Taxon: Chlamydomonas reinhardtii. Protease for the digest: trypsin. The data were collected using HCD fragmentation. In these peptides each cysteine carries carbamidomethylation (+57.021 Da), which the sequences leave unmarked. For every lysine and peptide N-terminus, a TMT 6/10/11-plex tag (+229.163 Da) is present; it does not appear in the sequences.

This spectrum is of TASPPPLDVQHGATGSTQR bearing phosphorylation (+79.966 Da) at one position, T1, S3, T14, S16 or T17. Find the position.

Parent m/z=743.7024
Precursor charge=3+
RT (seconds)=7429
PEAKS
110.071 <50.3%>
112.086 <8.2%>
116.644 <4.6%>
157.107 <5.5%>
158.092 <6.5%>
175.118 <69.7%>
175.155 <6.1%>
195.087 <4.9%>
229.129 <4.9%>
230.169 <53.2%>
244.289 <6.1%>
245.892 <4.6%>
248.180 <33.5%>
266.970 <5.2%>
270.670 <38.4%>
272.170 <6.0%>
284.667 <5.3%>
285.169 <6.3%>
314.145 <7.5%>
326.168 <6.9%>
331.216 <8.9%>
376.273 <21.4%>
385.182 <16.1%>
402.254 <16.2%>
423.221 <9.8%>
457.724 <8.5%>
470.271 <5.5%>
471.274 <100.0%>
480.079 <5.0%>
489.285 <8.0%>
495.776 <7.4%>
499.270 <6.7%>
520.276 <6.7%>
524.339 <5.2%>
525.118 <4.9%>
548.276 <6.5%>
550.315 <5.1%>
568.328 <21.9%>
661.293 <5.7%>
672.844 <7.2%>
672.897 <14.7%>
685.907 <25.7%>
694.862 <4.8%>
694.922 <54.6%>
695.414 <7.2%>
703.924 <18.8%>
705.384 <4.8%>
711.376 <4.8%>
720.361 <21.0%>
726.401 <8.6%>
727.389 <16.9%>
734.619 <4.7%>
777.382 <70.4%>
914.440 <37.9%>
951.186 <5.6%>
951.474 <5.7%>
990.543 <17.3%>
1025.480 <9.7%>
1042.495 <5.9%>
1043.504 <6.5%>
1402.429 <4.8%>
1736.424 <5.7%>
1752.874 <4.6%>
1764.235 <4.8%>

Supporting ion data: b_1 at 331.216 and b_2 at 402.254. Fit: S3, not T1. The evidence from y_9²⁺ at 457.724, y_7 at 720.361 and y_8 at 777.382 fits S3 and not T14. S3, not S16, is consistent with y_9²⁺ at 457.724, y_7 at 720.361 and y_8 at 777.382. The modification lies on S3, hence TAS[+79.9663]PPPLDVQHGATGSTQR.

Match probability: 99%
Peak labels:
110.071 H immonium
112.086 R-NH3 immonium
157.107 y_1-H2O
158.092 y_1-NH3
175.118 y_1
195.087 HG internal
230.169 tag ion
326.168 PLD internal
331.216 b_1
402.254 b_2
423.221 PPLD internal
457.724 y_9²⁺
471.274 b_3-H3PO4
520.276 PPPLD internal
548.276 y_5
568.328 b_4-H3PO4
720.361 y_7
777.382 y_8
914.440 y_9
990.543 b_8-H3PO4
1025.480 y_10-NH3
1042.495 y_10
1043.504 y_10 isotope